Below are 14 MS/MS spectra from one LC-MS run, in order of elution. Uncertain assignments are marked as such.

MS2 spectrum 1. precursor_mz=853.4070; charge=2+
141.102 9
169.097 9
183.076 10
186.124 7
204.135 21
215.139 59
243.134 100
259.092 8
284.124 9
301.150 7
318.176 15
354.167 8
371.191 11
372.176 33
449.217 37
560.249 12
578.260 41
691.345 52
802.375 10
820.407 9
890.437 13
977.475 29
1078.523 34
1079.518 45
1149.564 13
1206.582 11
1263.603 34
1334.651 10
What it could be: unassigned
Precursor neutral mass: 1704.799 Da

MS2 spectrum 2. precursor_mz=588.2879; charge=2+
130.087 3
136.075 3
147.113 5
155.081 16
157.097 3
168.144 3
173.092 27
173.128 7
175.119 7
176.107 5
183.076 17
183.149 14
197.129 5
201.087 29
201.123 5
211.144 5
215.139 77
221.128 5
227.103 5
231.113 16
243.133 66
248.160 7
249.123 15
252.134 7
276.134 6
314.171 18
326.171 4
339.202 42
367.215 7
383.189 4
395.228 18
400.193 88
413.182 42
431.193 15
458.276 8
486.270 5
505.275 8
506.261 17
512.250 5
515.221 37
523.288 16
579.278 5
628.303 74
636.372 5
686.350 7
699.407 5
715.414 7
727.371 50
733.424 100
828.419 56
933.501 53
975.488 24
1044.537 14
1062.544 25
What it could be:
  EAFTVIDQN[Ammonia-loss]R 0.50
  EAFTVIDQ[Ammonia-loss]NR 0.25
Same sequence; the site is what is uncertain.
Precursor neutral mass: 1174.561 Da
Fragment ions under the best match:
- a_2, 173.092
- y_1, 175.119
- b_2-H2O, 183.076
- b_2, 201.087
- y_3, 400.193
- b_4-H2O, 431.193
- y_4, 515.221
- precursor-H2O++, 579.278
- y_5, 628.303
- y_6, 727.371
- y_7, 828.419
- y_8, 975.488

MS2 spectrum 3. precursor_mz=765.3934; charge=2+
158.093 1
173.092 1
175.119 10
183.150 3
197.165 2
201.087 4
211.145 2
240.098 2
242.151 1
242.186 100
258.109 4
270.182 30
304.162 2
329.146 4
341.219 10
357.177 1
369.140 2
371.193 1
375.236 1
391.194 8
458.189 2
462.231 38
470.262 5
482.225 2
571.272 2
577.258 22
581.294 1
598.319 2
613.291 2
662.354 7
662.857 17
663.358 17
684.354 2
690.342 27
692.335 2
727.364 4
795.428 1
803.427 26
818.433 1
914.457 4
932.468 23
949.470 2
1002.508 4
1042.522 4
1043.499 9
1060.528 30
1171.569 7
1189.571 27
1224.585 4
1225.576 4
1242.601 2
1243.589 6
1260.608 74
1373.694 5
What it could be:
  K[Formyl]IAEQELLDASER 0.90
Error: -0.7 ppm | Bond coverage: 12 of 12 | Precursor neutral mass: 1528.772 Da | Stretches of unproven order: none
Fragment ions:
- y_1-NH3, 158.093
- int. AE-CO, 173.092
- y_1, 175.119
- int. AE, 201.087
- int. EQ-H2O, 240.098
- a_2, 242.186
- int. EQ, 258.109
- b_2, 270.182
- y_2, 304.162
- int. AEQ, 329.146
- b_3, 341.219
- int. QEL, 371.193
- y_3, 391.194
- int. AEQE, 458.189
- y_4, 462.231
- b_4, 470.262
- y_5, 577.258
- b_5-NH3, 581.294
- b_5, 598.319
- y_6, 690.342
- b_6, 727.364
- y_7, 803.427
- y_8-H2O, 914.457
- y_8, 932.468
- y_9-H2O, 1042.522
- y_9-NH3, 1043.499
- y_9, 1060.528
- y_10-H2O, 1171.569
- y_10, 1189.571
- y_11-H2O, 1242.601
- y_11-NH3, 1243.589
- y_11, 1260.608
- y_12, 1373.694

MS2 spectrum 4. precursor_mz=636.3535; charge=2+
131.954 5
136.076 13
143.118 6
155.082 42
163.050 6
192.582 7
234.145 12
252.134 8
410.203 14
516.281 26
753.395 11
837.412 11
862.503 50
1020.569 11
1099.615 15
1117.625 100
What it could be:
  GPPGTPFVTAISK 0.90
Error: +0.2 ppm | Bond coverage: 5 of 12 | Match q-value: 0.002 | Precursor neutral mass: 1270.692 Da | Stretches of unproven order: G1-P2, G4-T5, P6-V8, T9-I11, S12-K13
Fragment ions:
- b_2, 155.082
- y_2, 234.145
- b_3, 252.134
- b_5, 410.203
- int. PFVTA, 516.281
- b_8, 753.395
- y_8, 862.503
- y_10, 1020.569
- y_11-H2O, 1099.615
- y_11, 1117.625

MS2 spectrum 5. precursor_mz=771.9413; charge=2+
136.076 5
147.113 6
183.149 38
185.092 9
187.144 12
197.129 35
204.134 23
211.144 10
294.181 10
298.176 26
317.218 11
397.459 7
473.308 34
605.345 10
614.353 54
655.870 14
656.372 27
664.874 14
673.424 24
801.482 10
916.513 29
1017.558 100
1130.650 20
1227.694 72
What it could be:
  ITTPLTDQTVK[Formyl]LGK 0.90
Error: +1.0 ppm | Bond coverage: 11 of 13 | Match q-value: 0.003 | Precursor neutral mass: 1541.868 Da | Stretches of unproven order: I1-T2, T9-V10
Fragment ions:
- y_1, 147.113
- int. PL-CO, 183.149
- a_2, 187.144
- b_2-H2O, 197.129
- y_2, 204.134
- int. PL, 211.144
- b_3-H2O, 298.176
- y_3, 317.218
- y_4, 473.308
- y_11-H2O++, 605.345
- y_11++, 614.353
- y_12-H2O++, 655.870
- y_12++, 664.874
- y_6, 673.424
- y_7, 801.482
- y_8, 916.513
- y_9, 1017.558
- y_10, 1130.650
- y_11, 1227.694

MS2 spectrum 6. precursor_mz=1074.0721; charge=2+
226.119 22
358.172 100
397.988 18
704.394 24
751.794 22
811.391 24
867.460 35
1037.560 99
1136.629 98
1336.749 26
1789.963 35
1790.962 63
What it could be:
  NKDPLNETVVGLYQK[Formyl]SSVK 0.35
Precursor neutral mass: 2146.130 Da
Fragment ions:
- b_2-NH3, 226.119
- b_3, 358.172
- y_6, 704.394
- b_7, 811.391
- y_7, 867.460
- y_9, 1037.560
- y_10, 1136.629
- y_12, 1336.749
- y_16, 1789.963
- y_16 isotope, 1790.962

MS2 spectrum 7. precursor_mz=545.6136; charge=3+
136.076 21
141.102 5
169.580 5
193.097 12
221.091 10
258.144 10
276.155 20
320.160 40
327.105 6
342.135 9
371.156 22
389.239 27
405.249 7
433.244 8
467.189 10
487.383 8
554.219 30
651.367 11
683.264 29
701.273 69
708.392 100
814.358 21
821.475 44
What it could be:
  PASDGGSEILGYVLEK 0.90
Error: -0.6 ppm | Bond coverage: 7 of 15 | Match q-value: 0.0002 | Precursor neutral mass: 1633.819 Da | Stretches of unproven order: P1-D4, G5-E8, Y12-V13, E15-K16
Fragment ions:
- imm Y, 136.076
- a_2, 141.102
- int. GY-CO, 193.097
- int. GY, 221.091
- y_2-H2O, 258.144
- y_2, 276.155
- int. GYV, 320.160
- b_4, 371.156
- y_3, 389.239
- int. LGYV, 433.244
- b_6-H2O, 467.189
- b_7-H2O, 554.219
- y_5, 651.367
- b_8-H2O, 683.264
- b_8, 701.273
- y_6, 708.392
- b_9, 814.358
- y_7, 821.475

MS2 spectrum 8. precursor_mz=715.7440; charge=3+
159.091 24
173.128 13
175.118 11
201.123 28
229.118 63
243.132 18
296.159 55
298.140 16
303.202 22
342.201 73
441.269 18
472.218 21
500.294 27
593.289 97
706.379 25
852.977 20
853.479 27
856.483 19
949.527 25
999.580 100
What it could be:
  VELVPPTPAEIPTAIQSVK[Formyl]K 0.30
  VELVPPTPAEIPTAIQSVKK[Formyl] 0.05
Same sequence; the site is what is uncertain.
Precursor neutral mass: 2144.210 Da
Fragment ions under the best match:
- a_2, 201.123
- b_2, 229.118
- int. EL, 243.132
- int. PPT, 296.159
- int. PAE, 298.140
- y_2, 303.202
- b_3, 342.201
- b_4, 441.269
- y_9++, 500.294
- int. PPTPAE, 593.289
- y_16++, 852.977
- y_16++ isotope, 853.479
- y_9, 999.580

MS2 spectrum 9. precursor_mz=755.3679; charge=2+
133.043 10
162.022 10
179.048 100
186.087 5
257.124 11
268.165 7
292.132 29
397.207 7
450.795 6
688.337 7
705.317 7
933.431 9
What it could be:
  AGQYDGLVELATIC[Carbamidomethyl] 0.90
Error: +2.1 ppm | Bond coverage: 5 of 13 | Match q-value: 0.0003 | Precursor neutral mass: 1508.721 Da | Stretches of unproven order: A1-Q3, Y4-L7, V8-E9, L10-T12
Fragment ions:
- imm C(cam), 133.043
- y_1, 179.048
- int. GQ, 186.087
- b_3, 257.124
- y_2, 292.132
- y_6-H2O, 688.337
- b_7, 705.317
- b_9, 933.431

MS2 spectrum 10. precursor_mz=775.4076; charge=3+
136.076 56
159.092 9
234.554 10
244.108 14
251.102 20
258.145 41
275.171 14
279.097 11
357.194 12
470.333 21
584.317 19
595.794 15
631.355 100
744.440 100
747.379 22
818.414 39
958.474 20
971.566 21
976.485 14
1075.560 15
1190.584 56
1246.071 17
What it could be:
  FSLVHYAGTVDYNILGWLQK 0.99
Error: +0.4 ppm | Bond coverage: 10 of 19 | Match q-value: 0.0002 | Precursor neutral mass: 2323.201 Da | Stretches of unproven order: F1-H5, G8-T9, N13-I14, G16-L18, Q19-K20
Fragment ions:
- imm Y, 136.076
- imm W, 159.092
- int. GW, 244.108
- int. DY-CO, 251.102
- y_2-NH3, 258.145
- y_2, 275.171
- int. DY, 279.097
- int. LGW, 357.194
- b_5, 584.317
- b_11++, 595.794
- y_5, 631.355
- y_6, 744.440
- b_6, 747.379
- b_7, 818.414
- b_9-H2O, 958.474
- y_8, 971.566
- b_9, 976.485
- b_10, 1075.560
- b_11, 1190.584

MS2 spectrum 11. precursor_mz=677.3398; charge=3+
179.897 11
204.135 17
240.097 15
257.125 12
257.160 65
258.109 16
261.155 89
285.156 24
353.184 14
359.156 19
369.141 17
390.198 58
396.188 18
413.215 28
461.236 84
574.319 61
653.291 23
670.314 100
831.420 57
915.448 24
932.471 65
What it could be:
  [Carbamidomethyl]-NLQQEISDLTEQIAEGGK 0.65
Precursor neutral mass: 2028.998 Da
Fragment ions:
- y_2, 204.135
- int. QE-H2O, 240.097
- int. QQ, 257.125
- a_2, 257.160
- int. QE, 258.109
- y_3, 261.155
- b_2, 285.156
- int. TEQ, 359.156
- y_4, 390.198
- b_3-NH3, 396.188
- b_3, 413.215
- y_5, 461.236
- y_6, 574.319
- b_5-NH3, 653.291
- b_5, 670.314
- y_8, 831.420
- y_9-NH3, 915.448
- y_9, 932.471

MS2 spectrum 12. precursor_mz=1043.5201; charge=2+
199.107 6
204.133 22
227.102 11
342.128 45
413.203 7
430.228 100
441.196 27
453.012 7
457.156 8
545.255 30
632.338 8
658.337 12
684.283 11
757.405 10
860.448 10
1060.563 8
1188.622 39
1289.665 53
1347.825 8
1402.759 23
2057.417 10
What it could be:
  GADPEDVITGAFK[Formyl]VLDPEGK 0.40
Precursor neutral mass: 2085.026 Da
Fragment ions:
- int. PE-CO, 199.107
- y_2, 204.133
- int. PE, 227.102
- int. DPE, 342.128
- y_4-NH3, 413.203
- y_4, 430.228
- int. PEDV, 441.196
- int. DPED, 457.156
- y_5, 545.255
- y_6, 658.337
- b_7, 684.283
- y_7, 757.405
- y_9, 1060.563
- y_11, 1188.622
- y_12, 1289.665
- y_13, 1402.759

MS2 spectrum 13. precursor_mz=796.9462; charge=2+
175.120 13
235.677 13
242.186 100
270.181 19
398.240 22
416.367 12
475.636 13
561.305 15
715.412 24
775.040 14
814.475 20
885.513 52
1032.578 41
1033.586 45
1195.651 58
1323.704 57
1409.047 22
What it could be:
  [Carbamidomethyl]-VIQYFAVIAAIGDR 0.60
Precursor neutral mass: 1591.878 Da
Fragment ions:
- y_1, 175.120
- a_2, 242.186
- b_2, 270.181
- b_3, 398.240
- b_4, 561.305
- y_7, 715.412
- y_8, 814.475
- y_9, 885.513
- y_10, 1032.578
- y_10 isotope, 1033.586
- y_11, 1195.651
- y_12, 1323.704

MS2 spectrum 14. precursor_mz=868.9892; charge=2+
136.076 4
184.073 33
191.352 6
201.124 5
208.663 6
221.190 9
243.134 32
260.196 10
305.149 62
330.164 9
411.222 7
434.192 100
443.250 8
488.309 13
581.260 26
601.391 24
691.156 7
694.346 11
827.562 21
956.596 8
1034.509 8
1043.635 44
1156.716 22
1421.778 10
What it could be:
  [Formyl]-YLEFISEIIIEVLK 0.90
Error: -0.5 ppm | Bond coverage: 9 of 13 | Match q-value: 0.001 | Precursor neutral mass: 1735.964 Da | Stretches of unproven order: Y1-L2, E11-V12, L13-K14
Fragment ions:
- imm Y, 136.076
- int. IS, 201.124
- int. LE, 243.134
- y_2, 260.196
- b_2, 305.149
- int. ISE, 330.164
- b_3, 434.192
- int. ISEI, 443.250
- y_4, 488.309
- b_4, 581.260
- y_5, 601.391
- b_5, 694.346
- y_7, 827.562
- y_8, 956.596
- y_9, 1043.635
- y_10, 1156.716

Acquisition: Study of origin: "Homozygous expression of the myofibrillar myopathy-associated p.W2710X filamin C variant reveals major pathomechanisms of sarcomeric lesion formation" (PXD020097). The sample comes from Mus musculus. Experimental condition: material: soleus muscle fiber sarcoplasm, laser-microdissected; extract: tryptic digest. The digest was prepared with trypsin. Note that the instrument was Q Exactive.